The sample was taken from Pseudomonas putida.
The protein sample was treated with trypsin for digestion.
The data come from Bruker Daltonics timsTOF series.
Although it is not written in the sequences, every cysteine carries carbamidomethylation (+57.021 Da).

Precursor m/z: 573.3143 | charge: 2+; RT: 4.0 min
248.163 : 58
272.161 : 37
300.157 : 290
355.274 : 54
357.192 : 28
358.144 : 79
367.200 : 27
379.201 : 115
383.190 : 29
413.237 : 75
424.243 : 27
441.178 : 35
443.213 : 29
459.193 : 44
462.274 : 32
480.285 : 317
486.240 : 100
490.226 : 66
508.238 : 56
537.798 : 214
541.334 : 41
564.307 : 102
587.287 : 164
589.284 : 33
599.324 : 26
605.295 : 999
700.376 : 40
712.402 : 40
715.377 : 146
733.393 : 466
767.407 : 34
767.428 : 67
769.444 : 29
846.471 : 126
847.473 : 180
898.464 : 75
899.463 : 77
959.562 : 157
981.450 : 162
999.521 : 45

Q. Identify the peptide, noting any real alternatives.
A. ADLLKPEMTK - secure, 99%

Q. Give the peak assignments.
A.
248.163	y_2
379.201	y_3
508.238	y_4
605.295	y_5
733.393	y_6
367.200	y_6 2+
846.471	y_7
959.562	y_8
480.285	y_8 2+
537.798	y_9 2+
300.157	b_3
413.237	b_4
541.334	b_5
767.428	b_7
898.464	b_8
999.521	b_9
490.226	y_4-H2O
587.287	y_5-H2O
715.377	y_6-H2O
272.161	a_3
564.307	precursor-H2O 2+
358.144	int PEM
459.193	int PEMT
486.240	int KPEM
899.463	b_8 isotope